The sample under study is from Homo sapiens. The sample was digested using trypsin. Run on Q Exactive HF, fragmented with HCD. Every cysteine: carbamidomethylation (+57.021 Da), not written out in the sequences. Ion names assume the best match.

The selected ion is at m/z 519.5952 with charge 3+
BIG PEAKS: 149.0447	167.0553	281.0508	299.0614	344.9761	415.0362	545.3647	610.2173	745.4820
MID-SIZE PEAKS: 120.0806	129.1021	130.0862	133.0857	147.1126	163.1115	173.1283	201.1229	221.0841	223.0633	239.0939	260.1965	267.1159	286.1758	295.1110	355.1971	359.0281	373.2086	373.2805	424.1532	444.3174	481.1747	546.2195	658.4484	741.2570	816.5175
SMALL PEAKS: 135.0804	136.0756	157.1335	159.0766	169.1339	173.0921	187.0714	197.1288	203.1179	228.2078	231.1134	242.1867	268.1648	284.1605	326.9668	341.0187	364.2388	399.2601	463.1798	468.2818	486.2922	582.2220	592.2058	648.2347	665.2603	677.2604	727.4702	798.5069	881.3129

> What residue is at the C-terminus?
That is lysine (K).

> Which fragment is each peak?
y1 (147.1126), y2 (260.1965), y3 (373.2805), y4 (444.3174), y5 (545.3647), y6 (658.4484), y7 (745.4820), y8 (816.5175), b2 (295.1110), b3 (424.1532), b4 (481.1747), b5 (610.2173), b6 (741.2570), y1-H2O (129.1021), y1-NH3 (130.0862), y2-H2O (242.1867), y7-H2O (727.4702), y7-H2O 2+ (364.2388), y8-H2O (798.5069), b2-CH4SO (231.1134), b5-CH4SO (546.2195), b5-H2O (592.2058), b6-CH4SO (677.2604), b8-H2O (881.3129), a2 (267.1159), a5 (582.2220), internal LTA-H2O (268.1648), internal LTA (286.1758), internal ASLT (373.2086), internal LTAI (399.2601), internal FEGE (463.1798), Imm-F (120.0806)

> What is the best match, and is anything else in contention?
M(+15.99)FEGEMASLTAILK (almost certain, 99%)